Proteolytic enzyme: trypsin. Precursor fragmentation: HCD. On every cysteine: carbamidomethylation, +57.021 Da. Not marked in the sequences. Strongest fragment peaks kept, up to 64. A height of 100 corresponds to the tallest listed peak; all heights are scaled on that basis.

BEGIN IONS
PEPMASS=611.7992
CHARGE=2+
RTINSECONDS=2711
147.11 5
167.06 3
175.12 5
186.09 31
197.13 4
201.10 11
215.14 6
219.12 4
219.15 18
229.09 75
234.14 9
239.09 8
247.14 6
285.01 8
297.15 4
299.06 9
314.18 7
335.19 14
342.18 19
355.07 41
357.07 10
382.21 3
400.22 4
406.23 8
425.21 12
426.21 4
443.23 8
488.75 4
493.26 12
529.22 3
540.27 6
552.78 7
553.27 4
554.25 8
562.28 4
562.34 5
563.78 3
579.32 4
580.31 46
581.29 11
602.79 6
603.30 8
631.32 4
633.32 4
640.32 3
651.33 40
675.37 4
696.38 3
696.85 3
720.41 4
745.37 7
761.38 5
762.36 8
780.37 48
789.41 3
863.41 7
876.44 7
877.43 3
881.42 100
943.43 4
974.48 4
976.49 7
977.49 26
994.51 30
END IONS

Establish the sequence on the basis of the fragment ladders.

Given a precursor m/z of 611.7992 and a charge of 2+, the neutral mass equals 1221.584 Da.

With water plus a proton (19.018) as the starting point, the y ladder from the C-terminus reads:
y1 147.11: +128.09 = K
y2 234.14: +87.03 = S
y3 335.19: +101.05 = T
y4 406.23: +71.04 = A
y5 493.26: +87.03 = S
y7 651.33: +158.07 = tentatively A + S, or G + T, order unknown
y8 780.37: +129.04 = E
y9 881.42: +101.05 = T
y10 994.51: +113.09 = L/I
The gap from the last y ion to the whole peptide (MH+) is 228.08, which corresponds to tentatively M + P, or N + N, order unknown

Here is the b series, read from the N-terminus and starting from a proton (1.007):
b2 229.09: +228.08 = tentatively M + P, or N + N, order unknown
b3 342.18: +113.09 = L/I
b4 443.23: +101.05 = T

That gives [228.08 Da]LTE[158.07 Da]SATSK; these steps do not settle the rest. I and L are not distinguished.

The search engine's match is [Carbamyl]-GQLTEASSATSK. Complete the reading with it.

228.08 Da is [Carbamyl]-GQ, whose residues add up to 228.086.
158.07 Da is AS, whose residues add up to 158.069.
The peptide's calculated mass is 1221.584 Da.

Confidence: 0.99
Fragment annotation: y9 (881.42) | b2 (229.09) | y8 (780.37) | y7 (651.33) | y10 (994.51) | b3 (342.18) | y3 (335.19) | b4-H2O (425.21) | y5 (493.26) | a2 (201.10) | y2 (234.14) | y4 (406.23) | b5-H2O (554.25) | y8-H2O (762.36) | b4 (443.23) | y10-H2O (976.49) | y9-H2O (863.41) | y11-H2O^2 (552.78) | a3 (314.18) | internal LT (215.14) | prec-H2O^2 (602.79) | y1 (147.11) | y10-H2O^2 (488.75) | y11-NH3^2 (553.27) | y7-H2O (633.32) | internal LT-H2O (197.13)